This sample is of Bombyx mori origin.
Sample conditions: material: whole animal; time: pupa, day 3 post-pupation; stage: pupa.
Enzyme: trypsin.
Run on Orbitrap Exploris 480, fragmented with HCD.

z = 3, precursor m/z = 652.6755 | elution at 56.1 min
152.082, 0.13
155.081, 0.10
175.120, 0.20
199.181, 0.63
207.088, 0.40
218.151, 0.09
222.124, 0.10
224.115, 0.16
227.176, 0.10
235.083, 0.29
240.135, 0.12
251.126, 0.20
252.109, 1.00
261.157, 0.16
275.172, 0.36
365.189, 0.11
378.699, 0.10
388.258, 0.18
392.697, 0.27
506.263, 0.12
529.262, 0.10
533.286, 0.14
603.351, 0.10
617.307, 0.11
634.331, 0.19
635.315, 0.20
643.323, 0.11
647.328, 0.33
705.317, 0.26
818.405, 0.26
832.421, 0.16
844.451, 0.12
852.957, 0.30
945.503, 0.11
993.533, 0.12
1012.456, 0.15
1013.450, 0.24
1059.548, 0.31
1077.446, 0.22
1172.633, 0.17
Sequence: HNPALNHLNLNDNTIGAK
Reliability: 99%
Other candidates: none
Modified residues: none
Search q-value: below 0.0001
Taxon: Bombyx mori
Identified fragments:
- y(2), 218.151
- a(2), 224.115
- b(2)-17, 235.083
- b(2), 252.109
- y(3), 275.172
- y(4), 388.258
- b(7)^2+, 392.697
- b(9)^2+, 506.263
- b(5), 533.286
- y(6), 603.351
- b(6), 647.328
- y(8), 832.421
- y(16)-17^2+, 844.451
- y(16)^2+, 852.957
- y(9), 945.503
- y(10), 1059.548
- y(11), 1172.633